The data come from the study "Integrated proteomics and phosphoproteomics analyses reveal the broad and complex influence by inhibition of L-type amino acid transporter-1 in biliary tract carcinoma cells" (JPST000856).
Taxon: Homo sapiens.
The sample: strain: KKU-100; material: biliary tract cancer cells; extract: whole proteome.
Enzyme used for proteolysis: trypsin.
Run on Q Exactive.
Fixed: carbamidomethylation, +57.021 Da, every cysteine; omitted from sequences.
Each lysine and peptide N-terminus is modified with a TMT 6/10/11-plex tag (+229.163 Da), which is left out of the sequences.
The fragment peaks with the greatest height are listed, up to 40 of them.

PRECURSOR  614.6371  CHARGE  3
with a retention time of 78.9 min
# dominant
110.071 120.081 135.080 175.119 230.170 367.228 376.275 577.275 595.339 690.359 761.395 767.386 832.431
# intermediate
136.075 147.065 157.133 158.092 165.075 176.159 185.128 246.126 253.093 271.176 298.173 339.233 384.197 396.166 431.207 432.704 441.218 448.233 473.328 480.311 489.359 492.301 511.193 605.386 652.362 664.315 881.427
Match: HLDGN[+0.9840]NEAALECLR
Confidence in the match: 98%
Chemical formula: C73[13C]4H125N22[15N]O27S
Theoretical neutral mass: 1840.8941 Da
Matched intensity: 70%
Protein match: Interferon-induced protein with tetratricopeptide repeats 3 (IFIT3, O14879)
Neutral mass: 1840.889 Da
Stretches of unproven order: C12-L13
Ion assignments:
175.119  y1
448.233  y3
577.275  y4
690.359  y5
761.395  y6
832.431  y7
367.228  b1
480.311  b2
595.339  b3
298.173  b3²⁺
652.362  b4
767.386  b5
384.197  b5²⁺
881.427  b6
441.218  b6²⁺
158.092  y1-NH3
271.176  y2-NH3
431.207  y3-NH3
432.704  b6-NH3²⁺
339.233  a1
157.133  internal-AL-CO
185.128  internal-AL
110.071  imm(H)
230.170  intact tag